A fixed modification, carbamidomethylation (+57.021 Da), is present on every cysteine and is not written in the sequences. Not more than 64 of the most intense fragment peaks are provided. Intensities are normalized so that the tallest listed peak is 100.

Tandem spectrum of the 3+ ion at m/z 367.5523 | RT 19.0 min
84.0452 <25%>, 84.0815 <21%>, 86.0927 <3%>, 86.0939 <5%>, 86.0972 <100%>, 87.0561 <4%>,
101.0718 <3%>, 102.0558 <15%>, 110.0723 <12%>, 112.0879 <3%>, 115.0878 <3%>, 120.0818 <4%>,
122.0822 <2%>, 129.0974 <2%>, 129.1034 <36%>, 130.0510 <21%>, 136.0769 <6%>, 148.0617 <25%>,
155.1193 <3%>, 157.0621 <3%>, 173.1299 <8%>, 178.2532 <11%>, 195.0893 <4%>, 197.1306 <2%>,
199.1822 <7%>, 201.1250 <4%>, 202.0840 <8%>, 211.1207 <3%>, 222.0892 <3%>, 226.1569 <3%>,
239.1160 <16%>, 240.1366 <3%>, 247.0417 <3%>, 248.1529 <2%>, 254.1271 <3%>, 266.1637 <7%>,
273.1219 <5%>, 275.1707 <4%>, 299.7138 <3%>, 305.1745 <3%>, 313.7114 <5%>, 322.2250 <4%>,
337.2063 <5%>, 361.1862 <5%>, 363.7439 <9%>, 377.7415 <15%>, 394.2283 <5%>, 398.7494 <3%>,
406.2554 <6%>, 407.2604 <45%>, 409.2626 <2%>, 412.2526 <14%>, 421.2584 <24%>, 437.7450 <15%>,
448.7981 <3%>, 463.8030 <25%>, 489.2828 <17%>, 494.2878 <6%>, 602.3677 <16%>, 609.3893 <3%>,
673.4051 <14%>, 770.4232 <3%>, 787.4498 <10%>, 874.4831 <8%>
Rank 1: ILSNALKRGE
Probability: 99%
Molecular formula: C47H85N15O15; Calculated mass: 1099.6350 Da; Mass error: +0.1 ppm; Share of listed intensity explained: 50%; Bond coverage: 8 of 9; Protein match: Heterogeneous nuclear ribonucleoprotein M (HNRNPM, P52272); Position in protein: 375-384; Neutral mass: 1099.635 Da; Order not fixed by the main ion series: R8-G9
Assigned peaks: 86.0972: immonium L/I, 148.0617: y1, 84.0452: immonium E-H2O, 130.0510: y1-H2O, 84.0815: immonium K-NH3, 489.2828: y4, 602.3677: y5, 437.7450: y8 2+, 102.0558: immonium E, 673.4051: y6, 787.4498: y7, 874.4831: y8, 199.1822: a2, 494.2878: y9 2+, 337.2063: y6 2+, 273.1219: internal SNA, 361.1862: y3, 394.2283: y7 2+, 87.0561: immonium N, 112.0879: immonium R-NH3, 770.4232: y7-NH3

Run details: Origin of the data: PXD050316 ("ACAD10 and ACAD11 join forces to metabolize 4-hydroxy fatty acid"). Sample: Homo sapiens. HA/SBP-tagged ACAD10 affinity-purified from HepG2 lysate with anti-HA or streptavidin beads; S-Trap digestion with trypsin/LysC; nano-LC reversed-phase C18 gradient; Orbitrap Fusion Lumos DDA with HCD, Orbitrap MS1/MS2; Proteome Discoverer Sequest search. Recorded for this sample: material: cell lysate affinity pull-down; extract: anti-HA pull-down. Tandem mass spectra were obtained on Orbitrap Fusion Lumos by means of HCD fragmentation.